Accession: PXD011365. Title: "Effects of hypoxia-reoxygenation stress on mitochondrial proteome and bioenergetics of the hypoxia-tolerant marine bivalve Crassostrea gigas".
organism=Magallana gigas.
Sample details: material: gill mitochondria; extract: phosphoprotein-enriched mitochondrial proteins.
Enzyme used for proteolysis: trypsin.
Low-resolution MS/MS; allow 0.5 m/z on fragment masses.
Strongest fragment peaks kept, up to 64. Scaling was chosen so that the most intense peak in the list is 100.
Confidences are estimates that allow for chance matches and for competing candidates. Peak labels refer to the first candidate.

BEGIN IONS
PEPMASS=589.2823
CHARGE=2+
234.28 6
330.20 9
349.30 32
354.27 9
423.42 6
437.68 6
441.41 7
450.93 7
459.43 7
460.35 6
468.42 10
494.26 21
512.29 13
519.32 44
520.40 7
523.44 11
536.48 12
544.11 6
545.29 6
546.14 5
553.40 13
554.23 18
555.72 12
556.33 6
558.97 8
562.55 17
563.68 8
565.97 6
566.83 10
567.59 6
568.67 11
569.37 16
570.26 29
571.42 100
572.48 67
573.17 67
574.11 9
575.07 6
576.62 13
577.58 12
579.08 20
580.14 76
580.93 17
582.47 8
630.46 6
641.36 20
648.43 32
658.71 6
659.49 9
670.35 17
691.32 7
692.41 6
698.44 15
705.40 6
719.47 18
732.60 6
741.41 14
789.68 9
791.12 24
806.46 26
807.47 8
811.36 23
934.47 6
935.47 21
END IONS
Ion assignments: 234.28 y2 +SK, 349.30 y3 +D, 519.32 y5 +GI, 648.43 y6 +E, 719.47 y7 +A, 806.46 y8 +S, 935.47 y9 +E, 468.42 y9++, 659.49 b6, 630.46 y6-H2O, 354.27 b3-H2O, 441.41 b4-H2O, 512.29 b5-H2O, 641.36 b6-H2O, 698.44 b7-H2O, 811.36 b8-H2O, 580.14 prec-H2O++, 520.40 y5 M+1, 807.47 y8 M+1
ID: EIESAEGIDSK
Confidence: very strong
Mods: none | Calculated mass: 1176.5510 Da | Intensity explained: 36% | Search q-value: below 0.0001 | Measured neutral mass: 1176.550 Da | Residues whose order the peaks leave open: E1-I2, G7-I8, S10-K11